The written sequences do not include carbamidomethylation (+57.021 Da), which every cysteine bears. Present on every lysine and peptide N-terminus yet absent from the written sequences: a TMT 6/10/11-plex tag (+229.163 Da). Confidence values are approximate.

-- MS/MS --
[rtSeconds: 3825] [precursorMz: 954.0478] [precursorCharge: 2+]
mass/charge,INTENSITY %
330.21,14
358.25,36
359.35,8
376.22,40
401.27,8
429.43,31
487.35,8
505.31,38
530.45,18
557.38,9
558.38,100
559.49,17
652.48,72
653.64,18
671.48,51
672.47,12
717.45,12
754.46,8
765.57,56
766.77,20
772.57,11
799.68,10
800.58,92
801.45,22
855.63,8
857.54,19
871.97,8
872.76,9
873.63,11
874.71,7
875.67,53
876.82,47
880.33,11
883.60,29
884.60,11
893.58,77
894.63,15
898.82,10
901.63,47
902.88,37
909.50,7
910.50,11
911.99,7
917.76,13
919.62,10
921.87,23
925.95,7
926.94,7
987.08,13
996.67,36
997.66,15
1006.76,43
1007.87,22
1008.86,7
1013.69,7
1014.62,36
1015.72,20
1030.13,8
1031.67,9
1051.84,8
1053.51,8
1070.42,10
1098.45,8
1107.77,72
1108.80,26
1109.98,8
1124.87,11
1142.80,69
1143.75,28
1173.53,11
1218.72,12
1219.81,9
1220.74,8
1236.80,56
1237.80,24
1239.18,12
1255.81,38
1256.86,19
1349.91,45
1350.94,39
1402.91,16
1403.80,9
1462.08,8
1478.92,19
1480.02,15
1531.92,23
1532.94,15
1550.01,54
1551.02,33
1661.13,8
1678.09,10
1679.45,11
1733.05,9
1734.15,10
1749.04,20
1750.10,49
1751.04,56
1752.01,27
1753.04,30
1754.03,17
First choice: QAELETIQLFEK, probability 99%
Modifications: only the fixed ones
Calculated mass: 1906.0817 Da
Intensity explained: 64%
Bond coverage: 11 of 11
Organism: Pelagomonas calceolata
Peaks accounted for: y1+ = 376.22 | y2+ = 505.31 | y3+ = 652.48 | y4+ = 765.57 | y5+ = 893.58 | y6+ = 1006.76 | y7+ = 1107.77 | y8+ = 1236.80 | y9+ = 1349.91 | y10+ = 1478.92 | y11+ = 1550.01 | b1+ = 358.25 | b2+ = 429.43 | b3+ = 558.38 | b4+ = 671.48 | b5+ = 800.58 | b6+ = 901.63 | b7+ = 1014.62 | b8+ = 1142.80 | b9+ = 1255.81 | b10+ = 1402.91 | b11+ = 1531.92 | y2-H2O+ = 487.35 | b6-H2O+ = 883.60 | b7-H2O+ = 996.67 | a2+ = 401.27 | a3+ = 530.45 | a5+ = 772.57 | b3+ isotope = 559.49 | y3+ isotope = 653.64 | b4+ isotope = 672.47 | b5+ isotope = 801.45 | b6-H2O+ isotope = 884.60 | y5+ isotope = 894.63 | y6+ isotope = 1007.87 | b7+ isotope = 1015.72 | y7+ isotope = 1108.80 | b8+ isotope = 1143.75 | b9+ isotope = 1256.86 | y9+ isotope = 1350.94 | b10+ isotope = 1403.80 | y10+ isotope = 1480.02 | y11+ isotope = 1551.02

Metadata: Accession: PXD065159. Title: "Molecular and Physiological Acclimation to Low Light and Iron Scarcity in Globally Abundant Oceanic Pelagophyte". In terms of species, the sample is from Pelagomonas calceolata. The digestion used trypsin. For these measurements the instrument was LTQ Orbitrap Velos and fragmentation was done by CID. Expect fragment mass errors of up to 0.5 m/z.